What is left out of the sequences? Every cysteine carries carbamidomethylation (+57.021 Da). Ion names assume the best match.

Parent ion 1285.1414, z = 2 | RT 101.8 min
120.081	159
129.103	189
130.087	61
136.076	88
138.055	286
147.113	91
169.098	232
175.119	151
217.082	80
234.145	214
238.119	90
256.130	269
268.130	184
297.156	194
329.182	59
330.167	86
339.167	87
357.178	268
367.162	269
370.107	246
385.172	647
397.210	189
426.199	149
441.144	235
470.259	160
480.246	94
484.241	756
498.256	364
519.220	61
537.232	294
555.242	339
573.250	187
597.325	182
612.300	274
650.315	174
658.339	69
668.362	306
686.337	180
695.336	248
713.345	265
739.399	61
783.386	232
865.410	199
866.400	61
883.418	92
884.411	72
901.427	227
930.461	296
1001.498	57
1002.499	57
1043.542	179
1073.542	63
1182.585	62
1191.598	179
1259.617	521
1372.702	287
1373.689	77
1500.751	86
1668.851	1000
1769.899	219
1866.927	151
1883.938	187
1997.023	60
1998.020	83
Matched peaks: 147.113 -> y1, 234.145 -> y2, 397.210 -> y3, 484.241 -> y4, 597.325 -> y5, 668.362 -> y6, 783.386 -> y7, 930.461 -> y8, 1043.542 -> y9, 1259.617 -> y11, 1372.702 -> y12, 1500.751 -> y13, 1668.851 -> y15, 1769.899 -> y16, 1883.938 -> y17, 1997.023 -> y18, 357.178 -> b4, 573.250 -> b6, 686.337 -> b7, 901.427 -> b9, 129.103 -> y1-18, 130.087 -> y1-17, 1866.927 -> y17-17, 1182.585 -> y22-17^2+, 268.130 -> b3-18, 339.167 -> b4-18, 426.199 -> b5-18, 555.242 -> b6-18, 883.418 -> b9-18, 329.182 -> a4, 658.339 -> a7, 169.098 -> internal PA, 217.082 -> internal SE, 238.119 -> internal PAS-18, 256.130 -> internal PAS, 297.156 -> internal PAQ, 330.167 -> internal SEI, 385.172 -> internal PASE, 498.256 -> internal PASEI, 612.300 -> internal PASEIN, 120.081 -> immonium F, 136.076 -> immonium Y, 1998.020 -> y18 13C
Suggested sequence: STPASEINTPAQISELFDAISYSK
Confidence: very strong, 99%
Mods: none
Elemental formula: C113H177N27O41
Monoisotopic mass: 2568.2595 Da
Bond coverage: 17 of 23
Observed mass: 2568.268 Da
Order taken from the database: S1-A4, S5-E6, P10-A11, S14-E15

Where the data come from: The sample comes from Homo sapiens. Experimental condition: material: kidney tissue; method: LC-MS/MS, Q Exactive HF. For these spectra the fragmentation method was HCD.